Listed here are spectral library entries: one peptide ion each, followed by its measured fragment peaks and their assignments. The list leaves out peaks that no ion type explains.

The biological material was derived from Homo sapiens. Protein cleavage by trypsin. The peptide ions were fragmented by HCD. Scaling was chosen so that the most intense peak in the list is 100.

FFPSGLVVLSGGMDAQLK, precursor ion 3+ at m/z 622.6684
120.081 75 imm(F)
129.103 5 y1-H2O
130.087 4 y1-NH3
145.061 5 internal-SG
147.113 8 y1
173.129 6 internal-LS-CO
183.114 2 internal-LS-H2O
185.093 4 internal-PS
185.165 6 internal-LV-CO
199.145 3 internal-VV
200.104 4 internal-AQ
201.124 5 internal-LS
202.083 5 internal-SGG
213.161 3 internal-LV
224.104 6 internal-PSG-H2O
240.135 4 internal-SGL-H2O
242.115 15 internal-PSG
258.145 3 internal-SGL
260.198 9 y2
267.150 79 a2
270.182 4 internal-GLV
295.145 20 b2
315.130 3 internal-DAQ
355.199 38 internal-PSGL
357.213 3 internal-SGLV
361.120 3 internal-GGMD
370.248 6 y3-H2O
371.228 7 y3-NH3
388.256 9 y3
428.215 1 internal-DAQL
454.268 49 internal-PSGLV
459.294 27 y4
553.337 43 internal-PSGLVV
556.315 2 y5-H2O
557.296 3 y5-NH3
574.322 28 y5
649.338 19 b6
705.361 11 y6
720.409 10 a7
730.388 5 b7-H2O
748.405 41 b7
762.386 34 y7
786.424 3 y16^2
786.931 4 y16^2 iso1
819.402 64 y8
829.461 3 b8-H2O
847.475 22 b8
888.430 6 y9-H2O
906.438 100 y9
960.562 3 b9
1002.503 4 y10-NH3
1019.523 30 y10
1100.582 3 y11-H2O
1118.592 18 y11
1217.661 6 y12
P(correct): 0.99

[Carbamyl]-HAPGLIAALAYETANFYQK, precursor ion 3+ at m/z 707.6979
120.081 16 imm(F)
130.086 12 y1-NH3
136.076 100 imm(Y)
147.113 9 y1
181.072 10 b1
186.087 6 internal-AN
207.113 12 internal-AY-CO
234.123 8 internal-NF-CO
235.108 7 internal-AY
252.109 30 b2
258.145 15 y2-NH3
262.119 19 internal-NF
265.118 7 internal-YE-CO
268.165 8 internal-PGL
275.172 14 y2
292.129 8 internal-YQ
293.113 7 internal-YE
316.680 23 b6^2
352.198 45 b7^2
381.248 7 internal-PGLI
387.716 25 b8^2
436.224 29 y7^2
438.234 24 y3
444.258 7 b9^2
452.287 9 internal-PGLIA
479.776 8 b10^2
491.275 10 a5
519.267 32 b5
523.323 16 internal-PGLIAA
585.305 12 y4
632.353 34 b6
702.866 8 b14-H2O^2
703.390 31 b7
736.363 16 y13-H2O^2
736.866 16 y13-H2O^2 iso1
770.385 14 y6
774.427 48 b8
792.901 11 y14-H2O^2
871.429 32 y7
887.515 13 b9
958.551 12 b10
982.467 11 y8-H2O
1000.474 15 y8
1163.533 18 y9
1234.577 7 y10
P(correct): 0.99

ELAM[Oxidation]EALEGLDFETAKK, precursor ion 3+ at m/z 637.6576
120.082 24 imm(F)
129.103 36 y1-H2O
130.088 10 y1-NH3
147.114 9 y1
157.135 10 internal-LA-CO
171.114 5 internal-GL
185.130 8 internal-LA
200.141 7 internal-AK
215.141 36 a2
219.082 7 internal-AM[Oxidation]
275.209 6 y2
277.087 14 internal-M[Oxidation]E
286.141 7 internal-GLD
296.161 13 b3-H2O
300.155 6 internal-LEG
348.125 29 internal-AM[Oxidation]E
443.197 8 b4-H2O
447.296 25 y4
576.338 8 y5
625.839 7 y11^2
643.280 10 b6-H2O
723.402 100 y6
838.433 39 y7
1008.544 32 y9
P(correct): 0.99